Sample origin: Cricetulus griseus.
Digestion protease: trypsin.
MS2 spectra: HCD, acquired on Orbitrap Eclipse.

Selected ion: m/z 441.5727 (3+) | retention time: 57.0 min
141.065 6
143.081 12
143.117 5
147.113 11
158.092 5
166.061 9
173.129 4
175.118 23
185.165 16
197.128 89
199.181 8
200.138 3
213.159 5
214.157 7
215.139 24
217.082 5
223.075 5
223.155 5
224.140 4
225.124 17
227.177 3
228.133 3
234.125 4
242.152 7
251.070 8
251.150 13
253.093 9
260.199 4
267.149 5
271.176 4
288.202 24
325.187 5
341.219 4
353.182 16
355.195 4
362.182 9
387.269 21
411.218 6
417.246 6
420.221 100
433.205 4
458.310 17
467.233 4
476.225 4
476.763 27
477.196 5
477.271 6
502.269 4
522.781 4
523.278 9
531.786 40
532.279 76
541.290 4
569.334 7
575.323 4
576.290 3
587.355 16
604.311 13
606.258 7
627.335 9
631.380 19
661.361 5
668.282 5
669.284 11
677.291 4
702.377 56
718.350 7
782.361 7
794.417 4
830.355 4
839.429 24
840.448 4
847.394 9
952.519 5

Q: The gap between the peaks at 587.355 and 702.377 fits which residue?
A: Measured gap 115.022 versus residue mass 115.027: a match to aspartate (D).

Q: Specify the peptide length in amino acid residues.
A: 11 residues.

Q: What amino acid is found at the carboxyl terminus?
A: R (arginine).

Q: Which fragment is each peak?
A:
158.09,y_1-NH3
175.12,y_1
185.17,int(VL-CO)
213.16,int(VL)
215.14,a_2
223.16,int(IH-CO)
225.12,b_2-H2O
251.15,int(IH)
253.09,int(HD)
271.18,y_2-NH3
288.20,y_2
353.18,b_3-H2O
387.27,y_3
411.22,y_7-H2O++
420.22,y_7++
433.21,b_7++
458.31,y_4
476.76,y_8++
531.79,y_9-H2O++
532.28,y_9-NH3++
569.33,y_5-H2O
587.36,y_5
604.31,b_5-NH3
702.38,y_6
718.35,b_6-H2O
839.43,y_7
847.39,b_7-H2O
952.52,y_8

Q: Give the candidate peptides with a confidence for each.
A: ELQIHDEAVLR
Confidence: almost certain, 99%
Also possible: none

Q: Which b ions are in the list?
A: b7.